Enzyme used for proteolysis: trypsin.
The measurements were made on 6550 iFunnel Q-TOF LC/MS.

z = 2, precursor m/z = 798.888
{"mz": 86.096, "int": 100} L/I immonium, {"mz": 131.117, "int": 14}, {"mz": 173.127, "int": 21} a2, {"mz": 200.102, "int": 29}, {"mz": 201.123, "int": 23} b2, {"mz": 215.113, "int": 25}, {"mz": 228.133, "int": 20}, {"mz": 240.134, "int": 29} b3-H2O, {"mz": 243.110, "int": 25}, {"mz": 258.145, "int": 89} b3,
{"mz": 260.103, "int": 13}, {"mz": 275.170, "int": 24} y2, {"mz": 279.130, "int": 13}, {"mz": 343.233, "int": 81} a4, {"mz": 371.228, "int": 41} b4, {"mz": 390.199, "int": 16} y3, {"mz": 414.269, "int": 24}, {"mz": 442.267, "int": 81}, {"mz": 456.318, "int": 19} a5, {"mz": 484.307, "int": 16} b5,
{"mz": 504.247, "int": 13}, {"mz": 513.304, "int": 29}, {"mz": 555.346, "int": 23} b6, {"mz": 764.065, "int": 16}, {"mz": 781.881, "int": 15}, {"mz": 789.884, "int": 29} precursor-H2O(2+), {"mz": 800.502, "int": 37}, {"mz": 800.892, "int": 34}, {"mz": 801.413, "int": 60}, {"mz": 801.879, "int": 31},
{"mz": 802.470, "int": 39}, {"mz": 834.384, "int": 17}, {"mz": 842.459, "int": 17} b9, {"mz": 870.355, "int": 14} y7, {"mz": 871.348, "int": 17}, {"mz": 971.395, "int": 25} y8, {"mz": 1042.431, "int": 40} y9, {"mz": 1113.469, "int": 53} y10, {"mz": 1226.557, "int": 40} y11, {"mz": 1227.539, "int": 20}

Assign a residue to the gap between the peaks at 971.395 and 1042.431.
Observed 71.036, residue mass 71.037, matched to alanine (A).

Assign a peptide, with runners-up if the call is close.
ISGILAATDDSYDQK [high]

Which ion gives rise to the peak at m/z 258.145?
m/z: 258.145 | Ion: b3 | Description: the first 3 residues (ISG), charge 1+

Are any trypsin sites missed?
No missed cleavages.